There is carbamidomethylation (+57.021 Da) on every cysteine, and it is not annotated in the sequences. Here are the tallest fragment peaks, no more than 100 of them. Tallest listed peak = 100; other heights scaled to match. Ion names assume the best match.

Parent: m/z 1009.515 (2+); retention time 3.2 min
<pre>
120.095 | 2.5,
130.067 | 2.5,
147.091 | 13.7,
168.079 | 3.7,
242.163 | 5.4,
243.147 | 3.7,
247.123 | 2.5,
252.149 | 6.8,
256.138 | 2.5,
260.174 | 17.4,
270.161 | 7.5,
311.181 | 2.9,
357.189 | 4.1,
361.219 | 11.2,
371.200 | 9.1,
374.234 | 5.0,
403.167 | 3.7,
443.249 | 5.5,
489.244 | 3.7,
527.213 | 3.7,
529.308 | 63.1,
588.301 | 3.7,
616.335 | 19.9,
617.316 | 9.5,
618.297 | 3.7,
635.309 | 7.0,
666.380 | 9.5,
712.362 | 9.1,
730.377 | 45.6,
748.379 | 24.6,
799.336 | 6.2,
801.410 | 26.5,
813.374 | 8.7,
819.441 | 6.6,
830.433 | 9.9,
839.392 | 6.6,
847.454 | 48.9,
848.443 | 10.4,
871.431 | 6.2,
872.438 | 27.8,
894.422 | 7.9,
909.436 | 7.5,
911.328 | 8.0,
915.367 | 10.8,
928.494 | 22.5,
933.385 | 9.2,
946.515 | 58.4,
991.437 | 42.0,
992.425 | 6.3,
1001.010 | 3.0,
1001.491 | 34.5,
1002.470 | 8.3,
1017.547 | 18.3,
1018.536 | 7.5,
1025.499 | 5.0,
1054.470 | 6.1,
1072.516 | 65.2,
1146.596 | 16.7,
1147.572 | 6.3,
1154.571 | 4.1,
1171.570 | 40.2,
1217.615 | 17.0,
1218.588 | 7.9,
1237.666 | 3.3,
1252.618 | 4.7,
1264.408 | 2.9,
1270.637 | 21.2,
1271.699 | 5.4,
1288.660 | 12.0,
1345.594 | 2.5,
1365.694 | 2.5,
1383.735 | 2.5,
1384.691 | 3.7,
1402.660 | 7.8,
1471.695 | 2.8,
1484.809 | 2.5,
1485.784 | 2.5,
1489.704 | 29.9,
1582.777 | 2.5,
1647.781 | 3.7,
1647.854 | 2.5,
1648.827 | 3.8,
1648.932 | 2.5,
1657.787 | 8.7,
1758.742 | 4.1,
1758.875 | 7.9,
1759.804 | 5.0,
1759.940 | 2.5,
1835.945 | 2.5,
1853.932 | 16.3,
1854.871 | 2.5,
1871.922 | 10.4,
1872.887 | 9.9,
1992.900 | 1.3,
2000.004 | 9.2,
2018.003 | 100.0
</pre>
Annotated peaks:
  529.308 y5
  616.335 y6 +S
  730.377 y7 +N
  801.410 y8 +A
  872.438 y9 +A
  1001.491 y10 +E
  1072.516 y11 +A
  1171.570 y12 +V
  1270.637 y13 +V
  1383.735 y14 +I
  1484.809 y15 +T
  1647.854 y16 +Y
  635.309 b6
  748.379 b7 +I
  847.454 b8 +V
  946.515 b9 +V
  1017.547 b10 +A
  1146.596 b11 +E
  1217.615 b12 +A
  1288.660 b13 +A
  1758.875 b18
  712.362 y7-H2O
  1154.571 y12-NH3
  928.494 b9-H2O
  1384.691 b14-H2O
  1853.932 b19-H2O
  1001.010 precursor-NH3++
Likeliest peptide: GALEYTIVVAEAANSPATLQ
How sure: fairly confident
Monoisotopic mass: 2017.0368 Da
Share of listed intensity explained: 52%
Cleavages seen: 13 of 19
Observed mass: 2017.015 Da
Stretches of unproven order: G1-E4, P16-T18, L19-Q20

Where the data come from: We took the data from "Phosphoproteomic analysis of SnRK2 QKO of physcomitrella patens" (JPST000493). Sample details: organism: Physcomitrella patens. The proteins were cleaved with trypsin. The instrument in this experiment was TripleTOF 5600.